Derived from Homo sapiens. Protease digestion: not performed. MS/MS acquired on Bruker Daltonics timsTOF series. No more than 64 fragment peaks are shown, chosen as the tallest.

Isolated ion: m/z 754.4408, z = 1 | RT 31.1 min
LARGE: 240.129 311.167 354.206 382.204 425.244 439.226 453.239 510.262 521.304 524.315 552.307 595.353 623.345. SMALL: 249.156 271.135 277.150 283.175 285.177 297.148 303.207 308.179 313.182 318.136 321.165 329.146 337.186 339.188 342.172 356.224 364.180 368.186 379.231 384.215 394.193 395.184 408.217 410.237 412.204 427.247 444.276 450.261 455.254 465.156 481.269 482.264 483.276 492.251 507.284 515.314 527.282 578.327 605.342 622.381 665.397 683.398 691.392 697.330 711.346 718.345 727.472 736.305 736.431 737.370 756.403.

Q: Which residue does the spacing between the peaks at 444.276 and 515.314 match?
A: gap=71.038; residue=alanine (A); residue mass=71.037

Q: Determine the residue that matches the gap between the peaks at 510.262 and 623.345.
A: Peak-to-peak difference 113.083; matches leucine or isoleucine (L/I), residue mass 113.084.

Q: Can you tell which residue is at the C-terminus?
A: Leucine or isoleucine [L/I].

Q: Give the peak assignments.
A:
y5 444.276
y6 +A 515.314
y8 +PA 683.398
b3 +APA 240.129
b4 +A 311.167
b5 +A 382.204
b6 +A 453.239
b7 +G 510.262
b8 +L 623.345
b7-H2O 492.251
b8-H2O 605.342
a4 283.175
a5 354.206
a6 425.244
a7 482.264
a8 595.353
prec-H2O 736.431
internal AAAG 271.135
internal AAGL 313.182
internal PAAAAG 439.226
a7 isotope 483.276

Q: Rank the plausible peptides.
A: APAAAAGLL
Confidence: confident, 99%
Lower-ranked matches: none

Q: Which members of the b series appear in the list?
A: b3, b4, b5, b6, b7 and b8.

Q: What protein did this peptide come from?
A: Mitogen-activated protein kinase kinase kinase 1 (MAP3K1, Q13233), residues 36 to 44.

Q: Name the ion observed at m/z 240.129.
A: The peak at m/z 240.129 is the ion b3, which here means the first 3 residues (APA), charge 1+.